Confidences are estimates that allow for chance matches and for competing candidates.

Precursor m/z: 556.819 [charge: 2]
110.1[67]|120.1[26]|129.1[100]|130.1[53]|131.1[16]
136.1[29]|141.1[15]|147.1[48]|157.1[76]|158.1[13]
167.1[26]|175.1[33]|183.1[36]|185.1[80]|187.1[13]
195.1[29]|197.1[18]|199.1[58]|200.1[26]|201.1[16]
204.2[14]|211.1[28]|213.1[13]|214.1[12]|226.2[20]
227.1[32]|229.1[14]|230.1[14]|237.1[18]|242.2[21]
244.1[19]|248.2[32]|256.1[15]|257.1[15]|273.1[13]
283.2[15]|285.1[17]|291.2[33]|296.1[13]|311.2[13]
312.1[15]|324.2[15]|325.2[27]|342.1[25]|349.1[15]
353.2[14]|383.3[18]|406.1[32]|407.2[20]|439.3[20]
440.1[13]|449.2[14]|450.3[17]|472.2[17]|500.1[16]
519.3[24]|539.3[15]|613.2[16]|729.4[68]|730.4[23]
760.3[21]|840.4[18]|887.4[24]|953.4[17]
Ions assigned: 129.1 [y1-H2O] | 147.1 [y1] | 157.1 [a2] | 167.1 [b2-H2O] | 185.1 [b2] | 187.1 [y2-NH3] | 204.2 [y2] | 256.1 [b3] | 273.1 [y3-H2O] | 291.2 [y3] | 406.1 [y4] | 519.3 [y5] | 729.4 [y7] | 730.4 [y7 isotope] | 840.4 [y8-NH3]
Sequence: ALAQPLIDSGK - very strong
Formula: C49H85N13O16 | Calculated monoisotopic mass: 1111.6237 Da | Explained intensity: 35% | Backbone bonds with an ion: 8 of 10 | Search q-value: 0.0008 | Source protein: 2,4-dienoyl-CoA reductase [(2E)-enoyl-CoA-producing] (fadH, P42593) | Taxon: Escherichia coli | Precursor neutral mass: 1111.623 Da

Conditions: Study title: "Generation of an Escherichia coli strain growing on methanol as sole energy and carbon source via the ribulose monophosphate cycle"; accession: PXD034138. The biological source of the sample is Escherichia coli. Experimental condition: material: cells. Proteolysis: trypsin. Spectra from Orbitrap Fusion Lumos. The fragment scans are low resolution (about ±0.5 m/z).